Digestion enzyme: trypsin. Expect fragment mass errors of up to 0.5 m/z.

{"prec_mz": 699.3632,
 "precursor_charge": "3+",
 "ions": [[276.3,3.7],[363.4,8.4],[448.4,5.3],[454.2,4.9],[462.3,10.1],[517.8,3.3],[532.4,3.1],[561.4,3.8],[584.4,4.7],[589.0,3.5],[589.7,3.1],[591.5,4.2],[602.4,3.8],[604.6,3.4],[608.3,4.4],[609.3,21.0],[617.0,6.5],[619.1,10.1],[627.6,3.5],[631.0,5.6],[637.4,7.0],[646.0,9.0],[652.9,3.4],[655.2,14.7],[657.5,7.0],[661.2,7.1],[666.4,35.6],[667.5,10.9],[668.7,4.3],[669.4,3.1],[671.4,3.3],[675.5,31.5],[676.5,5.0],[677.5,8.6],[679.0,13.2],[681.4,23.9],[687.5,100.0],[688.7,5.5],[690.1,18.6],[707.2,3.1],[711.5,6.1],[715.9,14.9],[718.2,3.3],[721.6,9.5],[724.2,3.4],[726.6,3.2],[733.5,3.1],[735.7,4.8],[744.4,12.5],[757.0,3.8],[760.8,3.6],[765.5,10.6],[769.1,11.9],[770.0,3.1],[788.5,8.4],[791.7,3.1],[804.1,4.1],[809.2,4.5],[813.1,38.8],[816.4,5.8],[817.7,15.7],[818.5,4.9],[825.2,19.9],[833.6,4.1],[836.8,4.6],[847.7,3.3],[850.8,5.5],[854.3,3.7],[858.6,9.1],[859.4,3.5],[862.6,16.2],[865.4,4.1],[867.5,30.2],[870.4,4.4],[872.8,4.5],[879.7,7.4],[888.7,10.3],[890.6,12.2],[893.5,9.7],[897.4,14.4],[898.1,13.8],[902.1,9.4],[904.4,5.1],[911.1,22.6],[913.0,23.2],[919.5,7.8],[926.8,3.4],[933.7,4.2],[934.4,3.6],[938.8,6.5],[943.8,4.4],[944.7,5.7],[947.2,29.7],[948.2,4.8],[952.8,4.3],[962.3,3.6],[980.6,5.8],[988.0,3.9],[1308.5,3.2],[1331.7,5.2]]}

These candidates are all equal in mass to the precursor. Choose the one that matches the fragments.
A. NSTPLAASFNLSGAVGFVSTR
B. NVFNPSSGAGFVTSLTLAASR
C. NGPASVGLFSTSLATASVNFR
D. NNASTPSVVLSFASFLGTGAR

(A)
Matched ions (b and y): 18 for A, 4 for B, 3 for C and 4 for D.

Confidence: 0.99
Fragment ions:
| m/z | ion |
|---|---|
| 276.3 | y2 |
| 363.4 | y3 |
| 462.3 | y4 |
| 584.4 | b6 |
| 604.6 | y12²⁺ |
| 609.3 | y5 |
| 637.4 | b7-H2O |
| 655.2 | b7 |
| 666.4 | y6 |
| 667.5 | y6 13C |
| 715.9 | b15²⁺ |
| 721.6 | y14²⁺ |
| 744.4 | b16²⁺ |
| 757.0 | y15²⁺ |
| 765.5 | y7 |
| 817.7 | b17²⁺ |
| 858.6 | b18-H2O²⁺ |
| 867.5 | b18²⁺ |
| 888.7 | y18-H2O²⁺ |
| 893.5 | y9 |
| 897.4 | y18²⁺ |
| 902.1 | b19-H2O²⁺ |
| 911.1 | b19²⁺ |
| 980.6 | y10 |
| 1331.7 | b14 |